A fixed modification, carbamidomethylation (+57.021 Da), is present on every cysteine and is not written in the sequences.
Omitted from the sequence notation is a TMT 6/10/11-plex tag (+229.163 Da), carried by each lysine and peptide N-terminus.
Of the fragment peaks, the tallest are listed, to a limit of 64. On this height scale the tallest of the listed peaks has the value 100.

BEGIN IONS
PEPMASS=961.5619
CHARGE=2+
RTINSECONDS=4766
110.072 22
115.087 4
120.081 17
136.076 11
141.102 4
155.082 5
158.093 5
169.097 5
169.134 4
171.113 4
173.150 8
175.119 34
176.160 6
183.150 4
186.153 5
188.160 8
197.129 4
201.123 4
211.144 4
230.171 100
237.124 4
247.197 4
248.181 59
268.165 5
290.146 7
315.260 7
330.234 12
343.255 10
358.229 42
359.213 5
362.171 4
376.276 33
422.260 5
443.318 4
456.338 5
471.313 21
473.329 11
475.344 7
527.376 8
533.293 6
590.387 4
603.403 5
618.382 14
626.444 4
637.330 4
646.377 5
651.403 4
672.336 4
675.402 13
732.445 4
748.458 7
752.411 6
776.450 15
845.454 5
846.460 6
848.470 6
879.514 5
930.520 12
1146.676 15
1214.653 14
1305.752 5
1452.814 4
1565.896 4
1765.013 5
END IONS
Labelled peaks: y1 +K = 376.276, y2 +V = 475.344, y3 +Q = 603.403, y4 +E = 732.445, y5 +F = 879.514, y8 +PGL = 1146.676, b1 +Q = 358.229, b2 +L = 471.313, b3 +F = 618.382, b4 +G = 675.402, b5 +T = 776.450, b7 +PG = 930.520, a1 = 330.234, a2 = 443.318, a3 = 590.387, a5 = 748.458, int(PGL) = 268.165, int(PGLFEQ) = 672.336, F immonium = 120.081, intact tag = 230.171
Sequences that fit: {"QLFGTPGLFEQVK": 0.99}
Calculated mass: 1921.1079 Da
Precursor mass error: +0.7 ppm
Matched intensity: 49%
Neutral mass: 1921.109 Da

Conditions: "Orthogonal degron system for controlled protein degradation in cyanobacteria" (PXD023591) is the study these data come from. The analysed material came from Synechococcus elongatus PCC 7942 = FACHB-805. Sample details: strain: PCC 7942; method: TMT labelling, nanoLC-MS/MS Q Exactive HF-X, HCD DDA; mixed conditions: uninduced, 2 h induced, 4 h induced degron system (3 replicates each). Digested with trypsin.